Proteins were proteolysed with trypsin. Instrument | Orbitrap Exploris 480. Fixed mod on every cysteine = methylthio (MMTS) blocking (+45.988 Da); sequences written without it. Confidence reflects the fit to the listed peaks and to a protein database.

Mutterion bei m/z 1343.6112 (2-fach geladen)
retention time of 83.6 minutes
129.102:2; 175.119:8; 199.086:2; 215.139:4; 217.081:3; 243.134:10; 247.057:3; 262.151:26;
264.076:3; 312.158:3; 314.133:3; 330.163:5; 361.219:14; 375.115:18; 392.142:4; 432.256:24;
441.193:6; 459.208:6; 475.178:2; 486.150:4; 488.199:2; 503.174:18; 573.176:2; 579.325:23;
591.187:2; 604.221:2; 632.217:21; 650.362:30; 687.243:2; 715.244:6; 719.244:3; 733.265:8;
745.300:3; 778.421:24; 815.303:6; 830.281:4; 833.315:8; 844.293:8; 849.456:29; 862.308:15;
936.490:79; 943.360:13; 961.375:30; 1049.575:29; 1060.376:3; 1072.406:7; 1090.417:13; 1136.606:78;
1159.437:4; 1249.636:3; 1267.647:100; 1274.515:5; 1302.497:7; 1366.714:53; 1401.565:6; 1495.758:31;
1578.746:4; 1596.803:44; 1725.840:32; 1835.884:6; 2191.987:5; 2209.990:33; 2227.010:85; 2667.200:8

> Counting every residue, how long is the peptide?
A total of 24 residues.

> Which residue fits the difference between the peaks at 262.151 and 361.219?
Observed 99.068, residue mass 99.068, matched to valine (V).

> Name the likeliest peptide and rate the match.
  IESEPCQQETEVMSLSAQAFAVSR [good]

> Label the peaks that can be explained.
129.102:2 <unknown>; 175.119:8 <y1>; 199.086:2 <unknown>; 215.139:4 <a2>; 217.081:3 <internal-ES>; 243.134:10 <b2>; 247.057:3 <internal-PC>; 262.151:26 <y2>;
264.076:3 <unknown>; 312.158:3 <b3-H2O>; 314.133:3 <internal-SEP>; 330.163:5 <b3>; 361.219:14 <y3>; 375.115:18 <internal-PCQ>; 392.142:4 <unknown>; 432.256:24 <y4>;
441.193:6 <b4-H2O>; 459.208:6 <b4>; 475.178:2 <unknown>; 486.150:4 <unknown>; 488.199:2 <internal-QETE>; 503.174:18 <internal-PCQQ>; 573.176:2 <unknown>; 579.325:23 <y5>;
591.187:2 <unknown>; 604.221:2 <unknown>; 632.217:21 <internal-PCQQE>; 650.362:30 <y6>; 687.243:2 <b6-H2O>; 715.244:6 <unknown>; 719.244:3 <unknown>; 733.265:8 <internal-PCQQET>;
745.300:3 <unknown>; 778.421:24 <y7>; 815.303:6 <b7-H2O>; 830.281:4 <unknown>; 833.315:8 <b7>; 844.293:8 <unknown>; 849.456:29 <y8>; 862.308:15 <unknown>;
936.490:79 <y9>; 943.360:13 <b8-H2O>; 961.375:30 <b8>; 1049.575:29 <y10>; 1060.376:3 <unknown>; 1072.406:7 <b9-H2O>; 1090.417:13 <b9>; 1136.606:78 <y11>;
1159.437:4 <unknown>; 1249.636:3 <y12-H2O>; 1267.647:100 <y12>; 1274.515:5 <unknown>; 1302.497:7 <b11-H2O>; 1366.714:53 <y13>; 1401.565:6 <b12-H2O>; 1495.758:31 <y14>;
1578.746:4 <unknown>; 1596.803:44 <y15>; 1725.840:32 <y16>; 1835.884:6 <y17-H2O>; 2191.987:5 <unknown>; 2209.990:33 <y20-H2O>; 2227.010:85 <unknown>; 2667.200:8 <unknown>